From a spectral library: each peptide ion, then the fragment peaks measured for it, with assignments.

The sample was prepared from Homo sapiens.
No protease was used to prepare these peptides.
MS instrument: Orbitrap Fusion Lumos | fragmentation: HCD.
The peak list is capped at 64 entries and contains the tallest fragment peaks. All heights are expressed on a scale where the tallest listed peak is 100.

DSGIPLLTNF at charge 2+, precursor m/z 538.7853
* [279.170:100]
* [261.160:76]
* [233.165:62]
* [120.081:61] immonium F
* [242.077:45] b3-H2O
* [301.058:43]
* [704.397:37] y6
* [299.061:37]
* [345.177:32] a4
* [417.034:30]
* [260.088:26] b3
* [211.144:22]
* [324.229:19] int(IPL)
* [167.055:17]
* [166.086:16] y1
* [280.129:16] y2
* [216.123:13]
* [407.264:13]
* [216.098:12]
* [408.228:12]
* [183.149:11]
* [505.106:10]
* [361.027:10]
* [143.118:9]
* [373.172:8] b4
* [184.073:8]
* [175.071:8] a2
* [425.276:8] int(PLLT)
* [133.086:8]
* [185.056:8] b2-H2O
* [522.294:7]
* [521.405:7]
* [687.375:6] y6-NH3
* [381.177:6] y3
* [129.102:6]
* [136.075:6]
* [719.330:6]
* [203.066:6] b2
* [123.117:5]
* [686.391:5] y6-H2O
* [327.166:5]
* [263.102:5] y2-NH3
* [392.254:5]
* [418.032:5]
* [364.149:5] y3-NH3
* [363.207:5]
* [120.076:5]
* [416.227:4]
* [126.091:4]
* [239.094:4]
* [556.939:4]
* [223.063:4]
* [132.102:4]
* [169.052:4]
* [494.262:4] y4
* [178.217:4]
* [318.144:4]
* [442.264:4] int(LLTN)
* [197.056:4]
* [279.187:4]
* [444.122:4]
* [470.225:4] b5
* [415.039:3]
* [246.076:3]
Certainty: confident, 99%

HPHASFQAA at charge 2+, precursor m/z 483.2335
* [403.190:100] b7²⁺
* [347.674:71]
* [677.316:48] b6
* [389.193:46]
* [161.092:45] y2
* [129.102:39]
* [235.119:33] b2
* [110.071:33] immonium H
* [659.304:31] b6-H2O
* [805.374:30] b7
* [120.081:27] immonium F
* [354.166:24] b3-H2O
* [530.247:24] b5
* [787.363:23] b7-H2O
* [512.235:22] b5-H2O
* [325.164:21]
* [339.161:20] b6²⁺
* [265.627:19] b5²⁺
* [468.761:19]
* [571.261:17]
* [330.157:17] b6-H2O²⁺
* [416.198:17]
* [438.711:17] b8²⁺
* [430.197:15] b8-NH3²⁺
* [668.311:14] int(PHASFQ)
* [394.185:13] b7-H2O²⁺
* [187.108:13]
* [443.210:12]
* [209.103:11] int(HA)
* [296.135:10] int(HAS)
* [416.745:9]
* [394.679:9] b7-NH3²⁺
* [276.134:9] int(FQ)
* [336.256:9]
* [402.241:9]
* [391.165:9]
* [417.241:8]
* [316.158:8]
* [642.298:8]
* [455.225:7]
* [256.621:7] b5-H2O²⁺
* [641.295:7]
* [649.322:7] a6
* [777.380:6] a7
* [500.277:6]
* [271.140:6] y3-H2O
* [178.218:6]
* [402.708:6]
* [165.102:6]
* [759.369:6]
* [425.204:6] b4-H2O
* [147.112:6]
* [429.703:6] b8-H2O²⁺
* [876.410:6] b8
* [424.712:5]
* [242.113:5]
* [512.271:5]
* [258.109:5]
* [694.341:5]
* [226.118:5]
* [676.332:5]
* [416.242:5]
* [872.445:5]
* [460.232:5]
Certainty: confident, 99%